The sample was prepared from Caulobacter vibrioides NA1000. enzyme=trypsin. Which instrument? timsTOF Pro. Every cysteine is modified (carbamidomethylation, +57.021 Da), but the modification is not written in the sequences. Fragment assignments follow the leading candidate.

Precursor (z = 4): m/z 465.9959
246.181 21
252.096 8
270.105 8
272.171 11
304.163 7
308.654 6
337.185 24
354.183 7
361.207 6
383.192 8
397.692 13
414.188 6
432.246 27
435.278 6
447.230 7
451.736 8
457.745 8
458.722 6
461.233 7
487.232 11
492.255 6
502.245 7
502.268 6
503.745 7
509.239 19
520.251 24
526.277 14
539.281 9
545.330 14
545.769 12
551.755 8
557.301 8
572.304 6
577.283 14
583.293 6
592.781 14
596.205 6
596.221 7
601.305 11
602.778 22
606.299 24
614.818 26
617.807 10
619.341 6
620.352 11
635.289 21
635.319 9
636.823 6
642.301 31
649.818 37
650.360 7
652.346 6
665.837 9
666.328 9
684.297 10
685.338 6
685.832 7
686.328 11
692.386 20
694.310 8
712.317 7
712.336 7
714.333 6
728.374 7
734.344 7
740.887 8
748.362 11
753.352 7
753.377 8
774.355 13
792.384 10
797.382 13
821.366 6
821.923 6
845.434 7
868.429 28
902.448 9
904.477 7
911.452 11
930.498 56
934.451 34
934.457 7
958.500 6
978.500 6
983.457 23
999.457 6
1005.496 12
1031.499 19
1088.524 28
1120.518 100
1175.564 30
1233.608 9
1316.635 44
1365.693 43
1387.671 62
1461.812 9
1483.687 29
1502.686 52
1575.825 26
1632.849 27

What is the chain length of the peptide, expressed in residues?
The peptide is 16 residues long.

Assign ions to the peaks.
  246.181 y2 +VK
  361.207 y3 +D
  432.246 y4 +A
  545.330 y5 +L
  557.301 y9^2+
  614.818 y10^2+ +D
  1365.693 y11 +H
  1575.825 y13 +PL
  1632.849 y14 +G
  583.293 y15^3+ +D
  383.192 b4
  748.362 b7 +LHD
  1316.635 b11
  606.299 y10-17^2+
  492.255 b9-18^2+
  649.818 b11-18^2+

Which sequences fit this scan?
IDGPLHDRPEWLADVK
How sure: very strong
Could also be: -

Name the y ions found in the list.
y2, y3, y4, y5, y9, y10, y11, y13, y14 and y15.

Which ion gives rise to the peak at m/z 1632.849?
That peak, m/z 1632.849, is y14: the last 14 residues (GPLHDRPEWLADVK), charge 1+.

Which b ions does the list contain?
b4, b7 and b11.